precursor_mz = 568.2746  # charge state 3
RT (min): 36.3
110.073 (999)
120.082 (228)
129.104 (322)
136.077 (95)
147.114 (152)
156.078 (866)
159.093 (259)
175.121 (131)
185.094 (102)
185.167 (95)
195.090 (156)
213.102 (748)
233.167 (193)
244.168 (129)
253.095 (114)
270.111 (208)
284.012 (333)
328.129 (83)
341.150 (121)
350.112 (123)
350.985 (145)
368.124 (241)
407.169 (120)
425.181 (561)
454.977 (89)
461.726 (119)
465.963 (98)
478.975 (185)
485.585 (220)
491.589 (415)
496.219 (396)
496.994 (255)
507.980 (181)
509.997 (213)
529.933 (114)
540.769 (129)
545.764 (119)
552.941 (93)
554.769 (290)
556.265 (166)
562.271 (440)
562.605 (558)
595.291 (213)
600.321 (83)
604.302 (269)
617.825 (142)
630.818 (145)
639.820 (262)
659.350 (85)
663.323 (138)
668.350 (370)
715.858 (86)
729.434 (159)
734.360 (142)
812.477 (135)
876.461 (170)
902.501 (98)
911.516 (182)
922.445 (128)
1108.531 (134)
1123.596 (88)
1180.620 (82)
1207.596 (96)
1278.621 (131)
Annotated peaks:
ion	m/z
y1 +H	156.08
y2 +G	213.10
y3 +D	328.13
y4 +P	425.18
y5 +A	496.22
y6 +V	595.29
y11^2	617.83
y12^2 +T	668.35
y13^3 +H	491.59
y14^3 +D	529.93
b3 +DDH	368.12
b8	922.45
b8^2	461.73
b9 +W	1108.53
b9^2	554.77
b10 +V	1207.60
b10^2	604.30
b11^2 +A	639.82
y2-H2O	195.09
y4-H2O	407.17
y12-H2O^2	659.35
b3-H2O	350.11
b9-H2O^2	545.76
b11-H2O^2	630.82
parent-H2O^3	562.27
int. DH	253.10
int. PDG	270.11
int. APDG	341.15
immonium H	110.07
immonium W	159.09
parent-H2O^3 13C	562.61
Sequence: DDHTSRPLWVAPDGH
Assignment confidence: 0.99
Calculated mass: 1701.7859 Da | Precursor error: +9.4 ppm | Matched intensity: 64% | Backbone bonds with an ion: 11 of 14 | Taxon: Homo sapiens | Measured neutral mass: 1701.802 Da

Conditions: Sample: Homo sapiens. Method used for fragmentation: HCD.